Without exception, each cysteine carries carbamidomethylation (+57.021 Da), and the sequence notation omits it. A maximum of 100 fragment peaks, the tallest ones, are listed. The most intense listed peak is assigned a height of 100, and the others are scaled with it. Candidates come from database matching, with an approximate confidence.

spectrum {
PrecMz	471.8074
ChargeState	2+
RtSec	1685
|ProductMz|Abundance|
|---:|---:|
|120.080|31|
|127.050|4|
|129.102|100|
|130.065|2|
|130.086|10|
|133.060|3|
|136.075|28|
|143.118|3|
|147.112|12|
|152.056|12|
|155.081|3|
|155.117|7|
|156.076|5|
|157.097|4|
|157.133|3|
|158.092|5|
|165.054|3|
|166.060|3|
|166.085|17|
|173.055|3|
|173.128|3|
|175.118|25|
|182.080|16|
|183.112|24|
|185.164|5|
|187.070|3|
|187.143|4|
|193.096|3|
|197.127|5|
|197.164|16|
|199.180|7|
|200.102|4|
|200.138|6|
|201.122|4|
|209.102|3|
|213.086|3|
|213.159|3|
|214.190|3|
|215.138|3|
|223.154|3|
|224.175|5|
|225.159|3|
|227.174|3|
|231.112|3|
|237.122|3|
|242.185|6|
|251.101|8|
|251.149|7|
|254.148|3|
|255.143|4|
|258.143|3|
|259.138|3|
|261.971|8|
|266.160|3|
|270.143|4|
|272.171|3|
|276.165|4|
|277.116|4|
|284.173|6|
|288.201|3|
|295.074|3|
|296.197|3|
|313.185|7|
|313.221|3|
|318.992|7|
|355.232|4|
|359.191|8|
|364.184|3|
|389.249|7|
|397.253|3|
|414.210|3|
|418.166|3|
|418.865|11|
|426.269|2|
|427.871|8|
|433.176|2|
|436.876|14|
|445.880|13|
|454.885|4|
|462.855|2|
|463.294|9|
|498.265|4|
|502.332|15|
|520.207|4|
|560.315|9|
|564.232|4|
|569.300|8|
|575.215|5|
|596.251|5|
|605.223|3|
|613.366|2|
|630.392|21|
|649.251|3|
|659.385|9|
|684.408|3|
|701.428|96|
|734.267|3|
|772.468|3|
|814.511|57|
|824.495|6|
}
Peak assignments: 175.118 y1, 276.165 y2, 389.249 y3, 502.332 y4, 630.392 y5, 701.428 y6, 814.511 y7, 242.185 b2, 313.221 b3, 158.092 y1-NH3, 259.138 y2-NH3, 613.366 y5-NH3, 224.175 b2-H2O, 225.159 b2-NH3, 296.197 b3-NH3, 214.190 a2, 463.294 precursor-NH3 2+, 313.185 int LAQ, 355.232 int QLI, 426.269 int LAQL
Leading candidate: KLAQLITR, probability 50%; KLAQIITR, probability 50%
I/L variants: identical fragment masses.

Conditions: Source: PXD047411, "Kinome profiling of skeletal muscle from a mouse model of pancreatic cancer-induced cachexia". The sample analysed here came from Mus musculus. The sample: strain: C57BL/6J; material: quadriceps muscle; extract: multiplexed kinase inhibitor bead enrichment. Proteins were digested with trypsin. Instrument: Q Exactive HF; fragmentation: HCD.